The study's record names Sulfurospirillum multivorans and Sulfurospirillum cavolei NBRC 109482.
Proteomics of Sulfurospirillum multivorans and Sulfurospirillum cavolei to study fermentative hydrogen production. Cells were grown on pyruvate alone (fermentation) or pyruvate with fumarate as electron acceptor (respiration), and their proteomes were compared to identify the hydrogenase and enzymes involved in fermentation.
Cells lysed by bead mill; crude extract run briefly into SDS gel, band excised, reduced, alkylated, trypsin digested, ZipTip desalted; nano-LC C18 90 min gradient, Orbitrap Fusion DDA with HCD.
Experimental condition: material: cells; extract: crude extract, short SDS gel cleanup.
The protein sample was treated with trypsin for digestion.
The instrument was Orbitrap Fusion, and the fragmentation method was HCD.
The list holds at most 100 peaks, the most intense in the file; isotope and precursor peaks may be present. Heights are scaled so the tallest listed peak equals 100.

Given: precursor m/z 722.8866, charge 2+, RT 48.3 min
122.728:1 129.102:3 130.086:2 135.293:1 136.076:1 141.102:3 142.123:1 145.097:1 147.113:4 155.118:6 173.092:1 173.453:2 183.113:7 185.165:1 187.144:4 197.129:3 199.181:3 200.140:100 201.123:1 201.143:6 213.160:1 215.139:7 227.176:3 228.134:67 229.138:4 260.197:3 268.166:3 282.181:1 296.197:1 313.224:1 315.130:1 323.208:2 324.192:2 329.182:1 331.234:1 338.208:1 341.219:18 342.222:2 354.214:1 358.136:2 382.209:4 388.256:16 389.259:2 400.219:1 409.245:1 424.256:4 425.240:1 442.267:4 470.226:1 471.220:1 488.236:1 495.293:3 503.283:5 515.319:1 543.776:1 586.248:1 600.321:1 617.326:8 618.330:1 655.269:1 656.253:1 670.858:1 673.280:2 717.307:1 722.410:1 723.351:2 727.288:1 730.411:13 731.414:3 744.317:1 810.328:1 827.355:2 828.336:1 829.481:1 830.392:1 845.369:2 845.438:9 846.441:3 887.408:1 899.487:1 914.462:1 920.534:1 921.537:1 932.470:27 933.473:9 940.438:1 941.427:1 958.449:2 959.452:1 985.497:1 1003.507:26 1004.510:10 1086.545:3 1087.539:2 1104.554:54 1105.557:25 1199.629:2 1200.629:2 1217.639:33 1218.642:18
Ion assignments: y1-H2O+ (129.10), y1-NH3+ (130.09), int TA-CO (145.10), y1+ (147.11), int TA (173.09), int IT-CO (187.14), int IT-H2O (197.13), int II-CO (199.18), a2+ (200.14), a2+ 13C (201.14), int IT (215.14), int II (227.18), b2+ (228.13), b2+ 13C (229.14), y2+ (260.20), a3+ (313.22), b3-H2O+ (323.21), b3-NH3+ (324.19), y3+ (331.23), b3+ (341.22), b3+ 13C (342.22), int NDGA (358.14), y4+ (388.26), y4+ 13C (389.26), b4-H2O+ (424.26), b4-NH3+ (425.24), b4+ (442.27), b5-H2O+ (495.29), y5+ (503.28), y11-H2O++ (543.78), y12-H2O++ (600.32), y6+ (617.33), y6+ 13C (618.33), y7+ (730.41), y7+ 13C (731.41), y8+ (845.44), y8+ 13C (846.44), y9-H2O+ (914.46), y9+ (932.47), y9+ 13C (933.47), y10-H2O+ (985.50), y10+ (1003.51), y10+ 13C (1004.51), y11-H2O+ (1086.55), y11-H2O+ 13C (1087.54), y11+ (1104.55), y11+ 13C (1105.56), y12-H2O+ (1199.63), y12-H2O+ 13C (1200.63), y12+ (1217.64), y12+ 13C (1218.64)
Putative peptide: NIITASDLNDGAIK 0.99
PTMs: none; Monoisotopic mass: 1443.7569 Da; Mass error: +1.2 ppm; Share of listed intensity explained: 87%; Observed mass: 1443.759 Da; Order not shown by the fragments: N1-I2